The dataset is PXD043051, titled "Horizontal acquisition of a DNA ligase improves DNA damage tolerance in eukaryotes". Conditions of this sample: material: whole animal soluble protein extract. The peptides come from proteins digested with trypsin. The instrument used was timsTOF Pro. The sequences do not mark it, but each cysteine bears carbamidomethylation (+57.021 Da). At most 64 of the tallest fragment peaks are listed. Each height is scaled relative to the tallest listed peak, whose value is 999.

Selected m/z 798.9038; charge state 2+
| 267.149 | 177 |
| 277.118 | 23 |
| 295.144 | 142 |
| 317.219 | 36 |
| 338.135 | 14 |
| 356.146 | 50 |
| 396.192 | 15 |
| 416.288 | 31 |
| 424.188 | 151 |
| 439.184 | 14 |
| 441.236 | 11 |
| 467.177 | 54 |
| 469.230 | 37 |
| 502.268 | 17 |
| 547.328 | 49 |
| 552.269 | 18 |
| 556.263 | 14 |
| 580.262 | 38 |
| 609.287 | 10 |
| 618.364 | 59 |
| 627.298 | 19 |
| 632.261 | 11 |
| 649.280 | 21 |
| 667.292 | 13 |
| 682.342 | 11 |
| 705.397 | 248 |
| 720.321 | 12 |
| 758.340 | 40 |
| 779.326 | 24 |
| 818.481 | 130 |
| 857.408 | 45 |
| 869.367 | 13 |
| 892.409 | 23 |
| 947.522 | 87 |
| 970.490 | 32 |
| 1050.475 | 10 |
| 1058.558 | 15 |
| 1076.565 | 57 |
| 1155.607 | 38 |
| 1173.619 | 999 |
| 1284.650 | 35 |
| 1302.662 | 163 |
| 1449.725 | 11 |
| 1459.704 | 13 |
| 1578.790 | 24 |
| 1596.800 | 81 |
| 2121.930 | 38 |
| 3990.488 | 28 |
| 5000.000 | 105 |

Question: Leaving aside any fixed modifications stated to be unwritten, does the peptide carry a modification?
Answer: Negative.

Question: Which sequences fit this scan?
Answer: FFEPEEISAMVLGK - 0.99

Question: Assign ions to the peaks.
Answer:
a2 267.15
internal FE 277.12
b2 295.14
y3 317.22
internal EPE-H2O 338.14
internal EPE 356.15
a3 396.19
y4 416.29
b3 424.19
internal PEEI 469.23
y5 547.33
internal PEEIS 556.26
y6 618.36
internal PEEISA 627.30
y7 705.40
b6 779.33
y8 818.48
b7 892.41
y9 947.52
b9 1050.48
y10-H2O 1058.56
y10 1076.57
y11-H2O 1155.61
y11 1173.62
y12-H2O 1284.65
y12 1302.66
y13 1449.73
p 1596.80

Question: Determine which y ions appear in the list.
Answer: y3, y4, y5, y6, y7, y8, y9, y10, y11, y12 and y13.